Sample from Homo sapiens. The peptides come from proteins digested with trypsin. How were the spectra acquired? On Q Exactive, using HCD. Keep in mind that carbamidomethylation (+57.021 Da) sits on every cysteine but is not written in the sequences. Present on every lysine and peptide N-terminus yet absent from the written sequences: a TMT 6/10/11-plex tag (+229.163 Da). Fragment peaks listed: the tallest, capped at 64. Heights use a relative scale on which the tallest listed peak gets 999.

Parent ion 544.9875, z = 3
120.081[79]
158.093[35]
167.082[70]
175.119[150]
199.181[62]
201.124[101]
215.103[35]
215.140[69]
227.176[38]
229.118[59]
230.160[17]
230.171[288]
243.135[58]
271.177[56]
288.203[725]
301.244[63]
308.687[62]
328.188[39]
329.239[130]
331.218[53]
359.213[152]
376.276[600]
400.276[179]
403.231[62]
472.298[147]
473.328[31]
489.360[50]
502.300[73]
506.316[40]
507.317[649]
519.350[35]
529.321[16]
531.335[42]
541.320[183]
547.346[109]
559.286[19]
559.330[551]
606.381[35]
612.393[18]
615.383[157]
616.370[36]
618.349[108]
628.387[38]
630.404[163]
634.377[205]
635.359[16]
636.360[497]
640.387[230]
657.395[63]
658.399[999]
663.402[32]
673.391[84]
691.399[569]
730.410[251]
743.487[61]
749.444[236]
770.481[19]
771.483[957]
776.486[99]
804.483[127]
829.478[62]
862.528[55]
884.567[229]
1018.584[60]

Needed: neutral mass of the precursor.
1631.941 Da, from (m/z − 1.00728) × 3.

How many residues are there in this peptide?
It contains 13 residues.

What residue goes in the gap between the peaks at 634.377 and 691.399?
The gap equals 57.022 and corresponds to glycine (G), which has a residue mass of 57.021.

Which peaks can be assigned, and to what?
y1 (175.119), y2 (288.203), y3 (403.231), y4 (502.300), y5 (615.383), y6 (730.410), y7 (829.478), b1 (329.239), b2 (400.276), b3 (547.346), b4 (634.377), b5 (691.399), b6 (804.483), b8 (1018.584), y1-NH3 (158.093), y2-NH3 (271.177), b4-H2O (616.370), b5-H2O (673.391), a1 (301.244), a3 (519.350), a4 (606.381), a5 (663.402), a6 (776.486), internal LVD (328.188), imm(F) (120.081), tag ion (230.171)

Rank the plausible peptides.
* VAFSGLVDIVDIR (0.99)

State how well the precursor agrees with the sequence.
Expected m/z 544.9889; deviation -2.6 ppm.